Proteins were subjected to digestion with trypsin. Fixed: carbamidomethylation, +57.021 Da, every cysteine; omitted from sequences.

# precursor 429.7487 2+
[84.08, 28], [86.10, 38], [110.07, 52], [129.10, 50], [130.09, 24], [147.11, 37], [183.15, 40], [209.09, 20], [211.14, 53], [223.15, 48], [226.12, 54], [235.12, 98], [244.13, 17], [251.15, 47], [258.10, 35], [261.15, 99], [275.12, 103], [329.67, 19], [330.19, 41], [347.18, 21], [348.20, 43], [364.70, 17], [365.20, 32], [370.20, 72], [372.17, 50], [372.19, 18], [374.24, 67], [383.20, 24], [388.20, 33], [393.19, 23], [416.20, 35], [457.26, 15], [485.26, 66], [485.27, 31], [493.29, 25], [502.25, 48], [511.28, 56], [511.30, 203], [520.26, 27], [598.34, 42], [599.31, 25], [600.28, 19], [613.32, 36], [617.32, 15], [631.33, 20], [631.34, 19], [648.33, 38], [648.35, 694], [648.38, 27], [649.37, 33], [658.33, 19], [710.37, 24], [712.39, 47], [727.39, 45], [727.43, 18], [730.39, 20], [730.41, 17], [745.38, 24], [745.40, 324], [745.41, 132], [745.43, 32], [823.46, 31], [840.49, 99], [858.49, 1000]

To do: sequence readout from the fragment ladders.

Neutral precursor mass: 857.483 Da, from m/z 429.7487 at charge 2+.

y ions read from the C-terminal end; the starting point is water plus a proton (19.018):
y1 147.11: +128.09 = K
y2 261.15: +114.04 = N
y3 374.24: +113.09 = L/I
y4 511.30: +137.06 = H
y5 648.35: +137.05 = H
y6 745.41: +97.06 = P
MH+ exceeds the last y ion by 113.08, corresponding to L/I

b series, read from the N-terminus, beginning at a proton (1.007):
b2 211.14: +210.13 = perhaps L/I + P (order unknown)
b3 348.20: +137.06 = H
b4 485.26: +137.06 = H
b5 598.34: +113.08 = L/I
b6 712.39: +114.05 = N
Interval from the last b ion to the full peptide (MH+ less H2O): 128.09 = K

The peptide in the match is LPHHINK, at 857.487 Da by calculation. Note that the steps do not separate L from I.

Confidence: 0.99
Explained peaks: precursor 858.49 | y5 648.35 | y4 511.30 | y6 745.41 | y2 261.15 | y3 374.24 | b4 485.26 | b2 211.14 | imm. H 110.07 | int PHH 372.17 | y1-H2O 129.10 | int HHIN 502.25 | b6 712.39 | b3 348.20 | b5 598.34 | b3-H2O 330.19 | a2 183.15 | imm. L/I 86.10 | y1 147.11 | int HHI 388.20 | int PHHIN 599.31 | y4-H2O 493.29 | y1-NH3 130.09 | y5-NH3 631.33 | y2-NH3 244.13 | y6-NH3²⁺ 364.70 | a4 457.26